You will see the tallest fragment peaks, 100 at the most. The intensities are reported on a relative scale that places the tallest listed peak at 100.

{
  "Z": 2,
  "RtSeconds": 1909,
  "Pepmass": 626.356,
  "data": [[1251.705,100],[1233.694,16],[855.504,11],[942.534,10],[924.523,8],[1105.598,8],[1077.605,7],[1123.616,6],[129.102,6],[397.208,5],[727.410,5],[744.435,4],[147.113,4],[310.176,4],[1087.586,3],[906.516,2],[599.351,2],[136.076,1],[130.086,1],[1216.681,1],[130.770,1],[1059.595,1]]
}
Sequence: [+42.0106]-SIRVTQKSYK (prob. 99%)
Mods: acetylation on the N-terminus
Formula: C55H94N16O17
Calculated mass: 1250.6983 Da
Explained intensity: 85%
Backbone bonds with an ion: 5 of 9
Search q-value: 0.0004
Taxon: Homo sapiens
Measured neutral mass: 1250.697 Da
Peak annotations:
m/z 129.102: y1-H2O
m/z 130.086: y1-NH3
m/z 136.076: immonium Y
m/z 147.113: y1
m/z 310.176: y2
m/z 397.208: y3
m/z 599.351: b5
m/z 727.410: b6
m/z 855.504: b7
m/z 924.523: b8-H2O
m/z 942.534: b8
m/z 1077.605: a9
m/z 1087.586: b9-H2O
m/z 1105.598: b9
m/z 1251.705: precursor

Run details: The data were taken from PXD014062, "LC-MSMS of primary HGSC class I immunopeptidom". The origin of the sample is Homo sapiens. The sample: material: ovarian tumor tissue; clinical group: high-grade serous ovarian carcinoma; extract: MHC class I immunoprecipitated peptides (W6/32). Was there a digestion step? No, the peptides were measured without protease treatment. Source instrument: Q Exactive HF.